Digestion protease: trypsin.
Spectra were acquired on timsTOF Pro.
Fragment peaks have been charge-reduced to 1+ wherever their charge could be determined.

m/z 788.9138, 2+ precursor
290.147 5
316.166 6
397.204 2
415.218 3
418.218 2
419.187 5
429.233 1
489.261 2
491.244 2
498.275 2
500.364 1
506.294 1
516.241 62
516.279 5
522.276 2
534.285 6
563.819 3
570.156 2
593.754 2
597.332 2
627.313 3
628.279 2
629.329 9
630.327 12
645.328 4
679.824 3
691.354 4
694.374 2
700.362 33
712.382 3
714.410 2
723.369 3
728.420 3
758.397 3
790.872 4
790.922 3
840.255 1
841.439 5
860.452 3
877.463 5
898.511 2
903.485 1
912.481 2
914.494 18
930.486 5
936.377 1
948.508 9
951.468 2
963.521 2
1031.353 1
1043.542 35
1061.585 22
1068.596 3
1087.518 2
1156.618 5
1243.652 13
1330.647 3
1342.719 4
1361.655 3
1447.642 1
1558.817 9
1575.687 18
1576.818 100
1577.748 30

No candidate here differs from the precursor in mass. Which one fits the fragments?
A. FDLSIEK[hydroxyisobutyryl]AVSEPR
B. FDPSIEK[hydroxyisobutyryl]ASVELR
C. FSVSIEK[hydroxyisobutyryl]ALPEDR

The answer is FSVSIEK[hydroxyisobutyryl]ALPEDR, option C. The number of matched b and y ions is 0 for A, 1 for B and 15 for C.

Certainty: 90%
What each peak is:
- y2, 290.147
- y3, 419.187
- y4, 516.241
- y5, 629.329
- y6, 700.362
- y7, 914.494
- y8, 1043.542
- y8^2, 522.276
- y9, 1156.618
- y10, 1243.652
- y11, 1342.719
- b5, 534.285
- b7, 877.463
- b8, 948.508
- b9, 1061.585
- b3-H2O, 316.166
- b5-H2O, 516.279
- b6-H2O, 645.328
- b7-NH3, 860.452
- b8-H2O, 930.486
- a5, 506.294
- prec, 1576.818
- internal EK[hydroxyisobutyryl]A, 415.218
- internal VSIE, 429.233